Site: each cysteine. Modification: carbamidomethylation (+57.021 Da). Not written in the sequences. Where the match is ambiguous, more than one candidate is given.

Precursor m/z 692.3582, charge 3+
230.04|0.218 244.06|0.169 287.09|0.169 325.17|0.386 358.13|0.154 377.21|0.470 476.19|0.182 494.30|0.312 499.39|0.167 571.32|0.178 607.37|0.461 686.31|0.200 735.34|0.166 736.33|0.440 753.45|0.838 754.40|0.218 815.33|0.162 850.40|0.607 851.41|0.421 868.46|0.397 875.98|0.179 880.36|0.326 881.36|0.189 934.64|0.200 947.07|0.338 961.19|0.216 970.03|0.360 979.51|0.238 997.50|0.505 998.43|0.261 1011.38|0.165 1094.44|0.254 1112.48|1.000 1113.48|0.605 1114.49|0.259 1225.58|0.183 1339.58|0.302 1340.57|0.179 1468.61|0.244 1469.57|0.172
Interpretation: K(+8)AGTQIENIDEDFR(+10)DGLK(+8)
Probability: 0.99
Chemical formula: C69[13C]18H141N17[15N]8O32; Precursor mass error: -0.6 ppm; Share of listed intensity explained: 79%; Protein: Alpha-actinin-4 (ACTN4, O43707); Residues: 66-83; Taxon: Homo sapiens
Peak identities: {"325.17": "y3", "377.21": "y6^2+", "476.19": "b5-H2O", "494.30": "b5", "499.39": "y8^2+", "607.37": "b6", "686.31": "parent-H2O^3+", "736.33": "b7", "753.45": "y6", "754.40": "y6 iso1", "850.40": "b8", "851.41": "b8 iso1", "868.46": "y7", "875.98": "b15^2+", "934.64": "y16^2+", "961.19": "b17^2+ or y17-H2O^2+", "970.03": "y17^2+", "979.51": "y8-H2O", "997.50": "y8", "998.43": "y8 iso1", "1094.44": "y9-H2O", "1112.48": "y9", "1113.48": "y9 iso1", "1225.58": "y10", "1339.58": "y11", "1340.57": "y11 iso1", "1468.61": "y12"}

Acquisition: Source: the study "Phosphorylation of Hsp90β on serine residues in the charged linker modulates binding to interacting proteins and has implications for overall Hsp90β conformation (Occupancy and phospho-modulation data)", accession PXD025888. Sample: Homo sapiens. Measured on Orbitrap Fusion. Low-resolution MS/MS; allow 0.5 m/z on fragment masses.